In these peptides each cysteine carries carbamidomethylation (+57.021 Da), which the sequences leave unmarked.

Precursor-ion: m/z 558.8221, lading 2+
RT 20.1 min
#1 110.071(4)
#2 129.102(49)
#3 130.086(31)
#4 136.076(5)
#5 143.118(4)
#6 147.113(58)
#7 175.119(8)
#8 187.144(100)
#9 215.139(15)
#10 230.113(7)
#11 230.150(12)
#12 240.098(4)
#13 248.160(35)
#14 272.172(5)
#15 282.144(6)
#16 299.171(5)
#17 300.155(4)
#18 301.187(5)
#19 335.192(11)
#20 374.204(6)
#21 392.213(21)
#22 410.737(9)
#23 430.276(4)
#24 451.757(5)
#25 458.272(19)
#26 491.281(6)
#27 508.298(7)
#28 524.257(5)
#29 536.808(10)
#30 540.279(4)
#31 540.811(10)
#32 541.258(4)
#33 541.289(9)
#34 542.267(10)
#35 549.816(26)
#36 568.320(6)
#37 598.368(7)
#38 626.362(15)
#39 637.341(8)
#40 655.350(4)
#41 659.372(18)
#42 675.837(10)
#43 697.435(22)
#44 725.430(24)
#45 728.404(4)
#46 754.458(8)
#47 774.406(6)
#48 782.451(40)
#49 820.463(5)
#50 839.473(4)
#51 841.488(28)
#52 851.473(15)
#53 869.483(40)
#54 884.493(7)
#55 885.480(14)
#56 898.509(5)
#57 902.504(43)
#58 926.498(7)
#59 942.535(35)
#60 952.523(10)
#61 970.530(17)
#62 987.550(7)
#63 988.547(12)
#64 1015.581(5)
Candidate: TISRPAVGSTK
Estimated probability: 99%
Modifications: none
Precursor mass error: -0.2 ppm
Share of listed intensity explained: 80%
Backbone bonds with an ion: 8 of 10
From protein: Proto-oncogene vav (VAV1, P15498)
Species: Homo sapiens
Measured neutral mass: 1115.630 Da
Order taken from the database: S3-R4, P5-A6
What each peak is: y1-H2O at 129.102, y1-NH3 at 130.086, y1 at 147.113, a2 at 187.144, b2 at 215.139, y2-H2O at 230.150, y2 at 248.160, y3 at 335.192, y4-H2O at 374.204, y4 at 392.213, a4 at 430.276, y9(2+) at 451.757, b4 at 458.272, y5 at 491.281, y10(2+) at 508.298, precursor-H2O(2+) at 549.816, a6 at 598.368, b6 at 626.362, y7 at 659.372, a7 at 697.435, b7 at 725.430, a8 at 754.458, b8 at 782.451, a9 at 841.488, b9-H2O at 851.473, b9 at 869.483, y9-H2O at 884.493, y9-NH3 at 885.480, y9 at 902.504, a10 at 942.535, b10-H2O at 952.523, b10 at 970.530, y10 at 1015.581

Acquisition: Material from Homo sapiens was analysed. Sample details: clinical group: histologically normal; time: adult; material: B cells; extract: basic reversed-phase peptide fractionation; method: basic reversed-phase fractionation, LTQ Orbitrap Elite; fraction: 19. Peptides were produced with trypsin as the protease. Precursor fragmentation: HCD.